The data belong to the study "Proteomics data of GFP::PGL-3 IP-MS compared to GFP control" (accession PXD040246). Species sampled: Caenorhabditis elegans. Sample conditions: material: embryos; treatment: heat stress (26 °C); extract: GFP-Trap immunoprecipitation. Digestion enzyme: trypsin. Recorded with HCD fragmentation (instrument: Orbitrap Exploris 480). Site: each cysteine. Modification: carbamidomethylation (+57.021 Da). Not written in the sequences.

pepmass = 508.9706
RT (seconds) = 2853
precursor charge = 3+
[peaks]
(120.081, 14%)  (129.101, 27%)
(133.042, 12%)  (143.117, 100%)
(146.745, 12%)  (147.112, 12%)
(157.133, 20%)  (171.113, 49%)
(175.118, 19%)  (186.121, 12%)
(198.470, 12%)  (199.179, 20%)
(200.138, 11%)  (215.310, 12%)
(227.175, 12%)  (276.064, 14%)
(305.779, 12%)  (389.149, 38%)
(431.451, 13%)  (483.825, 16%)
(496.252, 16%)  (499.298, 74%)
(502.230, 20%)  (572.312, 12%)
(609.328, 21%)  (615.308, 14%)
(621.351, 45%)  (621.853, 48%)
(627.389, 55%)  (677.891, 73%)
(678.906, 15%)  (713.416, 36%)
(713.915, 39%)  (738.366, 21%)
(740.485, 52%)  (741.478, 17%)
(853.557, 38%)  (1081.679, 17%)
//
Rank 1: VALCDLLIKPVQR (near certain)
Modified residues: only the fixed ones | Matched intensity: 74% | Bonds covered: 10 of 12 | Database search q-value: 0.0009 | Species: Caenorhabditis elegans | Precursor neutral mass: 1523.890 Da | Residues the ladder does not order: P10-Q12
Assignments: {"175.118": "y1", "499.298": "y4", "627.389": "y5", "740.485": "y6", "853.557": "y7", "483.825": "y8++", "1081.679": "y9", "621.351": "y10++", "677.891": "y11++", "713.416": "y12++", "171.113": "b2", "143.117": "a2", "199.179": "int(LL-CO)", "227.175": "int(LL)", "276.064": "int(CD)", "389.149": "int(LCD)", "502.230": "int(LCDL)", "133.042": "immonium C(cam)", "621.853": "y10++ isotope", "713.915": "y12++ isotope"}